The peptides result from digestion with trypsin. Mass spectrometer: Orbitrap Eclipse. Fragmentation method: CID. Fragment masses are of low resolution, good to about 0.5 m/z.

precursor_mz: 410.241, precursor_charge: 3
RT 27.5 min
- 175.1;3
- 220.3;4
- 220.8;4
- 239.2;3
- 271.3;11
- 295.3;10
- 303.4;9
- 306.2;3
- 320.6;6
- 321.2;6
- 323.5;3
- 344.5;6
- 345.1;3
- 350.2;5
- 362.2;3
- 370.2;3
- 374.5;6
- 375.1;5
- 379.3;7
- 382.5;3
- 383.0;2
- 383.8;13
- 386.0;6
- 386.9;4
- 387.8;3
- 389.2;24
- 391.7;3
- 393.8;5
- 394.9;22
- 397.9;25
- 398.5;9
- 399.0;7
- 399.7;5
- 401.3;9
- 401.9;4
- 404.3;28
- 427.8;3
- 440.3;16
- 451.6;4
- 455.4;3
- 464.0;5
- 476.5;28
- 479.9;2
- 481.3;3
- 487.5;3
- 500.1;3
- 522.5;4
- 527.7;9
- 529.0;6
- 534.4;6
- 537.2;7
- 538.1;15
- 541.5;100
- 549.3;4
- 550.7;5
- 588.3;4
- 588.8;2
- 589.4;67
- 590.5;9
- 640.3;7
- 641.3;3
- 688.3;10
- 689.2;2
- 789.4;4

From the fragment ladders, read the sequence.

Precursor m/z 410.241, charge 3+, neutral mass 1227.701 Da.

y series from the C-terminal end, starting value H2O + H+ (19.018):
y1 175.1: +156.1 = R
y2 303.4: +128.3 = Q
y3 440.3: +136.9 = H
y4 541.5: +101.2 = T
y5 640.3: +98.8 = V
Taking the last y ion from MH+ leaves 588.4 = a gap consistent with F + H, or H + M(+15.99), or Q + R, after taking off the terminal +304.21

The b series is read from the N-terminus and starts from a proton (1.007):
b1 362.2: +361.2 = G with the terminal +304.21
b2 476.5: +114.3 = N
b3 589.4: +112.9 = L/I
b4 688.3: +98.9 = V
b5 789.4: +101.1 = T
Step from the last b ion to MH+ less water: 421.3 = an unread stretch

matched_peptide = (tmtpro)-GNLVTHQR; calculated_mass = 1227.701 Da. Telling L from I takes more than these masses.

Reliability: very high, 99%
Annotated peaks: y4 541.5, b3 589.4, p-H2O+++ 404.3, b2 476.5, y3 440.3, y4++ 271.3, b4 688.3, b3++ 295.3, b3 iso1 590.5, b7++ 527.7, y2 303.4, y5 640.3, b5 789.4, y1 175.1, y5 iso1 641.3, b1 362.2, b4 iso1 689.2